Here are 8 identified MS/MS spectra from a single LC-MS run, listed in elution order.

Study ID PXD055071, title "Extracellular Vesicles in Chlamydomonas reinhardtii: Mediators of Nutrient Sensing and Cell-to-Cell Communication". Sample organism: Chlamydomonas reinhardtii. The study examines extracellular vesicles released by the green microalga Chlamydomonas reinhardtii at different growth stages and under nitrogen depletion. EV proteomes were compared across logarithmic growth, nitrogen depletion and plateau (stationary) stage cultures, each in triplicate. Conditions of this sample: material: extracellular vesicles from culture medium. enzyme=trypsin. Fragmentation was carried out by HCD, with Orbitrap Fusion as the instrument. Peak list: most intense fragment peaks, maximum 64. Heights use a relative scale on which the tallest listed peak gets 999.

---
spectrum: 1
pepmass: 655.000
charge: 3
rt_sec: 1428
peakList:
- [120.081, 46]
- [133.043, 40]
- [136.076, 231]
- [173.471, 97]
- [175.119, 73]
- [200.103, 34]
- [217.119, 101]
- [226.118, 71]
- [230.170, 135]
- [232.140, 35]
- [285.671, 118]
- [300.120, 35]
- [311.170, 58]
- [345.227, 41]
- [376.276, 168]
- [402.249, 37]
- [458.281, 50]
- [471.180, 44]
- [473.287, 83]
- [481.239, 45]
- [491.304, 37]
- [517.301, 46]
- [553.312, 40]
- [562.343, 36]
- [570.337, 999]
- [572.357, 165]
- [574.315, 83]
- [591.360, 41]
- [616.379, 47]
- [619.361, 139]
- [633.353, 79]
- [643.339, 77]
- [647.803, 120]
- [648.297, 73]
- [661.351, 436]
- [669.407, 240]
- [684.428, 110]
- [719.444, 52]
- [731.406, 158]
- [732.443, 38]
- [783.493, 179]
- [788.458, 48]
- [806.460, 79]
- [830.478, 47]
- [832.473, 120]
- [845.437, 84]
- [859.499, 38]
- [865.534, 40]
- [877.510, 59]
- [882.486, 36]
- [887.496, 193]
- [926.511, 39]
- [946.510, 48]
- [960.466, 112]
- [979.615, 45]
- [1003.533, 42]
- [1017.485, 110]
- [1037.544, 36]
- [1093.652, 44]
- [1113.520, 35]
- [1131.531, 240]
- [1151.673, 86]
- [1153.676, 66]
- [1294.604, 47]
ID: (tmt)-WTGSPSDGNYVPQLGR
How sure: confident
Molecular formula: C84[13C]4H132N23[15N]O27; Species: Chlamydomonas reinhardtii; Precursor neutral mass: 1961.978 Da
Assigned peaks: imm(Y) (136.076); y1+ (175.119); int(PQ) (226.118); intact tag (230.170); y2+ (232.140); y5++ (285.671); int(PSD) (300.120); y3+ (345.227); y4+ (473.287); b2+ (517.301); y5-NH3+ (553.312); y5+ (570.337); b3+ (574.315); a4+ (633.353); b4-H2O+ (643.339); b4+ (661.351); y6+ (669.407); y7+ (832.473); b6+ (845.437); y8+ (946.510); b7+ (960.466); y9+ (1003.533); b8+ (1017.485); b9-H2O+ (1113.520); b9+ (1131.531); b10+ (1294.604)

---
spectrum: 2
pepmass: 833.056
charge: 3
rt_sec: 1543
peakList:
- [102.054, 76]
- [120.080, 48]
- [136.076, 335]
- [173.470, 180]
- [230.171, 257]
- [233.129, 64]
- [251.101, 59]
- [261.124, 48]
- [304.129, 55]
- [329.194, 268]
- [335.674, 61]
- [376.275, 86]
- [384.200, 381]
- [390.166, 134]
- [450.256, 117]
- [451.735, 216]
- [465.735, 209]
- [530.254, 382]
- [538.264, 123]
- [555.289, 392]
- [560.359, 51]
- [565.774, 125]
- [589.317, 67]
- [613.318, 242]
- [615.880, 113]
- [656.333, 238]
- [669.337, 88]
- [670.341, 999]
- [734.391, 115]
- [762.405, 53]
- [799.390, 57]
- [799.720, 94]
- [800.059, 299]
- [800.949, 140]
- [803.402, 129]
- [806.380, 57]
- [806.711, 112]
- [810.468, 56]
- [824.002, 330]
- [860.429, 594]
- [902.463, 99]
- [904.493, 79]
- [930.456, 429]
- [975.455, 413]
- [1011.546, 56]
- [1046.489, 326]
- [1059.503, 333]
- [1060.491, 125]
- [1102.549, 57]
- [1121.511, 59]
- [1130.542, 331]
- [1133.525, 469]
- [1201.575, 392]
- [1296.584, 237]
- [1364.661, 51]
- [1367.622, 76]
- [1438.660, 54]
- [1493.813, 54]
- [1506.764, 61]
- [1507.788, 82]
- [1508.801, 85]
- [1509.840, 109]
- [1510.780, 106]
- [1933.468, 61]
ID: (tmt)-GYYGPYEAAYSADGFTPEGPR
How sure: confident
Molecular formula: C112[13C]4H158N25[15N]O36; Species: Chlamydomonas reinhardtii; Precursor neutral mass: 2496.146 Da
Assigned peaks: imm(E) (102.054); imm(F) (120.080); imm(Y) (136.076); intact tag (230.171); int(PY-CO) (233.129); int(YS) (251.101); int(PY) (261.124); y3+ (329.194); int(PYE) (390.166); b2+ (450.256); y5-NH3+ (538.264); y5+ (555.289); b3+ (613.318); y6+ (656.333); b4+ (670.341); y7+ (803.402); y8+ (860.429); a6+ (902.463); b6+ (930.456); y9+ (975.455); y10+ (1046.489); b7+ (1059.503); a8+ (1102.549); b8+ (1130.542); y11+ (1133.525); b9+ (1201.575); y12+ (1296.584); y13+ (1367.622); y14+ (1438.660)

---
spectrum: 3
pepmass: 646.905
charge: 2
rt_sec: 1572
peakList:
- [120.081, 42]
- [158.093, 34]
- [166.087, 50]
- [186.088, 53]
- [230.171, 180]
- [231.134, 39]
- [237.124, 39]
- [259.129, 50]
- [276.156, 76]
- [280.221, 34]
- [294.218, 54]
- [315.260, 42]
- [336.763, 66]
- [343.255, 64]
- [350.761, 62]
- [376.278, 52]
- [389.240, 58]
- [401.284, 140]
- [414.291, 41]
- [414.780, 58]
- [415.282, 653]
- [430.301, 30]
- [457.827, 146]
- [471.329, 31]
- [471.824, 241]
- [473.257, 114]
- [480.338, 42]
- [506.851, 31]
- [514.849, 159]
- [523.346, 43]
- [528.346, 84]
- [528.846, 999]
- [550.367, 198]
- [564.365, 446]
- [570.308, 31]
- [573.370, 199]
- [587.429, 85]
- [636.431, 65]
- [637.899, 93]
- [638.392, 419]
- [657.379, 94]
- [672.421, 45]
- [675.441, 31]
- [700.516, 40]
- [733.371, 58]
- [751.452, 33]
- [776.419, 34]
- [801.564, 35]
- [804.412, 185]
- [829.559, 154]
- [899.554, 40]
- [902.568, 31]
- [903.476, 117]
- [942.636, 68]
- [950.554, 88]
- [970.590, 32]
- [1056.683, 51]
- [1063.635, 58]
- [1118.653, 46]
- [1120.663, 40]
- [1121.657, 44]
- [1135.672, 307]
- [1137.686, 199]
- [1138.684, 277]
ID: (tmt)-IAQDIFK(tmt)
How sure: fairly confident
Molecular formula: C55[13C]8H103N11[15N]2O15; Species: Chlamydomonas reinhardtii; Precursor neutral mass: 1291.795 Da
Assigned peaks: imm(F) (120.081); intact tag (230.171); a1+ (315.260); b1+ (343.255); y1+ (376.278); b2+ (414.291); y2+ (523.346); y3+ (636.431); precursor-H2O++ (637.899); precursor-NH3++ (638.392); b4+ (657.379); y4+ (751.452); y6+ (950.554)

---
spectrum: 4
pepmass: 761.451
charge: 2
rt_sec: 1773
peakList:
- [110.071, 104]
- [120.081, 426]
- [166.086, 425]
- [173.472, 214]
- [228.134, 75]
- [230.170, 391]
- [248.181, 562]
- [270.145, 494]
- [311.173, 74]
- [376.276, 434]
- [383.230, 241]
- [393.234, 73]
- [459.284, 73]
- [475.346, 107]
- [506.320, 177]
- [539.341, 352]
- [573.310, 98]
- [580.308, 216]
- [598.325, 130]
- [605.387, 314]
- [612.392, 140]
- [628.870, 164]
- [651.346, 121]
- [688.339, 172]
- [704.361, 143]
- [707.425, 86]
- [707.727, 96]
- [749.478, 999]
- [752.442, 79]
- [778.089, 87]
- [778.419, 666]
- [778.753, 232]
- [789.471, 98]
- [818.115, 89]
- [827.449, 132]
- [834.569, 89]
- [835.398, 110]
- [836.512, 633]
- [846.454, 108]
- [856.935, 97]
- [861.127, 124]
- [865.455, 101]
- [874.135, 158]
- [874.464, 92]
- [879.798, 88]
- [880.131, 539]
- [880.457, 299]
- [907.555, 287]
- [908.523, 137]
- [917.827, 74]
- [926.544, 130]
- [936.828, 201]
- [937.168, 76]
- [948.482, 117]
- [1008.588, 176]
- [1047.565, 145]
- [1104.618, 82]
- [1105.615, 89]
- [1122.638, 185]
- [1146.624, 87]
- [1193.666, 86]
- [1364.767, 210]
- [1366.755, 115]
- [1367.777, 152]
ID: (tmt)-VEDDFLVVK(tmt)
How sure: fairly confident
Molecular formula: C65[13C]8H118N12[15N]2O20; Precursor neutral mass: 1520.887 Da
Assigned peaks: imm(F) (120.081); intact tag (230.170); y1+ (376.276); y2+ (475.346); b3+ (573.310); b4+ (688.339); precursor-H2O++ (752.442); y5+ (834.569); b5+ (835.398); b6+ (948.482); b7+ (1047.565); b8+ (1146.624); y8+ (1193.666)

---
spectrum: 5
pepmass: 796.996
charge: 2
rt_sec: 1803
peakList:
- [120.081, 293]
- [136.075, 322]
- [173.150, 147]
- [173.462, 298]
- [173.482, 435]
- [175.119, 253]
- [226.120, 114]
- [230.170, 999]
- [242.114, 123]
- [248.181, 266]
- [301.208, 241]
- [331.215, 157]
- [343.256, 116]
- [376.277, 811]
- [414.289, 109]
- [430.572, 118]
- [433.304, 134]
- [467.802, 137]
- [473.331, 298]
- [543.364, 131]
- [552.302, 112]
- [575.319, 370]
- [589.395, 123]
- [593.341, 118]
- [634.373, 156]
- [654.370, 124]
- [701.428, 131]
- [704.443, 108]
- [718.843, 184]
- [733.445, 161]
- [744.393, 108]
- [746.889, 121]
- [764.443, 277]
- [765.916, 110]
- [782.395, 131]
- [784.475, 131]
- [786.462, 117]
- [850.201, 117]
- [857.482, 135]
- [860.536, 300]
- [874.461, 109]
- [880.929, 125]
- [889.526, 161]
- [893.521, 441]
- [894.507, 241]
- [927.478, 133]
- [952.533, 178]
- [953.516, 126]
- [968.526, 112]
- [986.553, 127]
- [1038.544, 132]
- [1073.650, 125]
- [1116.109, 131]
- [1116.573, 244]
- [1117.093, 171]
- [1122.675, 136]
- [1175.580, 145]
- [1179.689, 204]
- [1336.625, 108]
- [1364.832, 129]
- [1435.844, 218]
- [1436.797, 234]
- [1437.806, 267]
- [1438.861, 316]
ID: (tmt)-ALGYVGVLASGK(tmt)
How sure: confident
Molecular formula: C68[13C]8H127N15[15N]2O19; Species: Chlamydomonas reinhardtii; Precursor neutral mass: 1591.977 Da
Assigned peaks: imm(Y) (136.075); intact tag (230.170); b1+ (301.208); y1+ (376.277); b2+ (414.289); y2+ (433.304); b4+ (634.373); y5+ (704.443); b5+ (733.445); y7+ (860.536); b7+ (889.526); b9+ (1073.650); y9+ (1122.675); y10+ (1179.689)

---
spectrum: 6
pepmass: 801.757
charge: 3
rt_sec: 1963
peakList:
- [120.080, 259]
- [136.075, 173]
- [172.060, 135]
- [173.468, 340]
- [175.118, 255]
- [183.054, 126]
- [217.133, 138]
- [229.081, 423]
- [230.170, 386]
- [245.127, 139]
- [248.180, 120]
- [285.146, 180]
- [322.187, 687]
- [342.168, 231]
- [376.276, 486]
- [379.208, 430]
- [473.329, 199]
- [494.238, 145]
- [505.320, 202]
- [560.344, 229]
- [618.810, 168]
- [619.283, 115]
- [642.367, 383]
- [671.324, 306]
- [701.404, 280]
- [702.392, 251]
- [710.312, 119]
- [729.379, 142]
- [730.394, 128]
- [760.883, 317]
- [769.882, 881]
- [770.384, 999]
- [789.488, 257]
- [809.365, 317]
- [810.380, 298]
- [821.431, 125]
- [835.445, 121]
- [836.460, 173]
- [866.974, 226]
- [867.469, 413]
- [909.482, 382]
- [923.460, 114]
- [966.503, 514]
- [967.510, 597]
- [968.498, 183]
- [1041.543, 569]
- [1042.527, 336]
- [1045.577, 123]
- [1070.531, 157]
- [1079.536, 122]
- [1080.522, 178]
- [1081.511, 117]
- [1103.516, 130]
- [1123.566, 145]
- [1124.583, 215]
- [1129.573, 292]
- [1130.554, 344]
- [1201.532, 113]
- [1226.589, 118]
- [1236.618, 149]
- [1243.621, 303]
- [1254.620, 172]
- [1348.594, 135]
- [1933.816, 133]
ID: (tmt)-YYDGRPIIVEFSPVTDFR
How sure: fairly confident
Molecular formula: C110[13C]4H168N25[15N]O31; Species: Chlamydomonas reinhardtii; Precursor neutral mass: 2402.249 Da
Assigned peaks: imm(F) (120.080); imm(Y) (136.075); y1+ (175.118); intact tag (230.170); y2+ (322.187); b3+ (671.324); b12++ (835.445); y15++ (866.974); y15++ iso1 (867.469); y8+ (968.498); b16++ (1041.543)

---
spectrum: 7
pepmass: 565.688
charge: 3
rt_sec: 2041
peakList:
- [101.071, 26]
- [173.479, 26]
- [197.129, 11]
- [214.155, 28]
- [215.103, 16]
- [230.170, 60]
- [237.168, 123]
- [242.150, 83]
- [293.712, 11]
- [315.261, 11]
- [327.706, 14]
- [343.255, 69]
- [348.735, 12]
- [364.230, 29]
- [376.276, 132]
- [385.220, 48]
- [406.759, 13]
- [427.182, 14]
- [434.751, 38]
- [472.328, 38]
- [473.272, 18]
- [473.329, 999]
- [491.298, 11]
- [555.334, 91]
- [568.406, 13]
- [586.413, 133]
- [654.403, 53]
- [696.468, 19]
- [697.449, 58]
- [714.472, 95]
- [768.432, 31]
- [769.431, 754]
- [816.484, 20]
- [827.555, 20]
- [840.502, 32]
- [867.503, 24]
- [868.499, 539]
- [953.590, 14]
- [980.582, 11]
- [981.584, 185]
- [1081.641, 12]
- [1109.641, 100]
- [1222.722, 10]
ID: (tmt)-LPDVDVLQLPK(tmt)
How sure: confident
Molecular formula: C73[13C]8H137N15[15N]2O21; Species: Chlamydomonas reinhardtii; Precursor neutral mass: 1694.042 Da
Assigned peaks: imm(Q) (101.071); int(LQ-CO) (214.155); int(DV) (215.103); intact tag (230.170); y2++ (237.168); int(LQ) (242.150); y3++ (293.712); a1+ (315.261); b1+ (343.255); y1+ (376.276); int(PDVD) (427.182); y2+ (473.329); b3+ (555.334); y3-H2O+ (568.406); y3+ (586.413); b4+ (654.403); y4-NH3+ (697.449); y4+ (714.472); b5+ (769.431); y5+ (827.555); a6+ (840.502); b6+ (868.499); a7+ (953.590); b7+ (981.584); a8+ (1081.641); b8+ (1109.641); b9+ (1222.722)

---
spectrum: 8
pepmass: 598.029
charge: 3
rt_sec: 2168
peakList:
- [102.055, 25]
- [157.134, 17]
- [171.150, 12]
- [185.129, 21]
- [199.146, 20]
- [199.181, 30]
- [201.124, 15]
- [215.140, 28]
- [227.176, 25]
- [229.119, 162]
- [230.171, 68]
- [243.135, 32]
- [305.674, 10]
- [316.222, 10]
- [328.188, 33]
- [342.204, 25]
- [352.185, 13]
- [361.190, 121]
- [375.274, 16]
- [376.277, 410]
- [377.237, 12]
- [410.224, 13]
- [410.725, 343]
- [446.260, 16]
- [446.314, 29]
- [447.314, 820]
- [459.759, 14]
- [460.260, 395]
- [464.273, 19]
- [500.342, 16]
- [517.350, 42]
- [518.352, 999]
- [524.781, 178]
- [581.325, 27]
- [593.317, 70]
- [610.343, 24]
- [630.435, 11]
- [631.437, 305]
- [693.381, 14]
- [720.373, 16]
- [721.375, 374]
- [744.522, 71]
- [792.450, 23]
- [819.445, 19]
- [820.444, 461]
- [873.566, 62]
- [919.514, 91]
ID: (tmt)-FSEQVVELLAAK(tmt)
How sure: confident
Molecular formula: C77[13C]8H140N16[15N]2O23; Species: Chlamydomonas reinhardtii; Precursor neutral mass: 1791.065 Da
Assigned peaks: imm(E) (102.055); int(LA-CO) (157.134); int(VV-CO) (171.150); int(LA) (185.129); int(VV) (199.146); int(LL-CO) (199.181); int(VE-CO) (201.124); int(EL-CO) (215.140); int(LL) (227.176); int(VE) (229.119); intact tag (230.171); int(EL) (243.135); y4++ (316.222); int(VVE) (328.188); int(VEL) (342.204); y1+ (376.277); b1+ (377.237); b2-H2O+ (446.260); y2+ (447.314); b2+ (464.273); y3-H2O+ (500.342); y3+ (518.352); b3+ (593.317); y4+ (631.437); a4+ (693.381); b4+ (721.375); y5+ (744.522); a5+ (792.450); b5+ (820.444); y6+ (873.566); b6+ (919.514)